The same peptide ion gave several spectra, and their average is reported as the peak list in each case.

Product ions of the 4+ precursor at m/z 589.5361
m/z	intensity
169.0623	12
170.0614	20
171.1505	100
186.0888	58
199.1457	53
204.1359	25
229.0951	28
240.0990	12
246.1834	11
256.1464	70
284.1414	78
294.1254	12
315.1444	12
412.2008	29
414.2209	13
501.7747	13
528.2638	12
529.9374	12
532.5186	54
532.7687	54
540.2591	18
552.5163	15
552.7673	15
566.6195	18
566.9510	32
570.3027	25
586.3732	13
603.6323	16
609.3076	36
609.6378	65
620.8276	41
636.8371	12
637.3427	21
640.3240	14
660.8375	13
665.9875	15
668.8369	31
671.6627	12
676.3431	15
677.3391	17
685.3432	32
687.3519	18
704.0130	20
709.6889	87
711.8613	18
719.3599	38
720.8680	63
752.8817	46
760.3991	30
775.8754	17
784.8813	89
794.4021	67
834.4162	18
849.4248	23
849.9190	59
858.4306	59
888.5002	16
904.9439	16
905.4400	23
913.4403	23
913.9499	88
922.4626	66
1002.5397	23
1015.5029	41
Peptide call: [Carbamyl]-ANPWQQFAETHNKGDRVEGK
Chance of being right: 99%
Modified residues: carbamylation on the N-terminus; Formula: C101H151N33O33; Calculated mass: 2354.1152 Da; Backbone bonds with an ion: 13 of 19; Taxon: Escherichia coli
Fragment annotation:
204.1359: y(2)
229.0951: b(2)
256.1464: internal PW-CO
284.1414: internal PW
315.1444: internal WQ
412.2008: internal PWQ
414.2209: y(11)+++
501.7747: y(9)++
529.9374: y(14)+++
532.5186: y(18)++++
532.7687: y(18)++++ M+1
540.2591: internal PWQQ
570.3027: y(10)++
620.8276: y(11)++
676.3431: y(12)-H2O++
677.3391: y(17)+++
685.3432: y(12)++
709.6889: y(18)+++
711.8613: y(13)-H2O++
720.8680: y(13)++
760.3991: y(7)
794.4021: y(14)++
849.4248: y(15)-H2O++
849.9190: y(15)-NH3++
858.4306: y(15)++
888.5002: y(8)
913.9499: y(16)-NH3++
922.4626: y(16)++
1002.5397: y(9)
1015.5029: y(17)++

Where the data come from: In terms of species, the sample is from Escherichia coli. How were the ions fragmented? By HCD.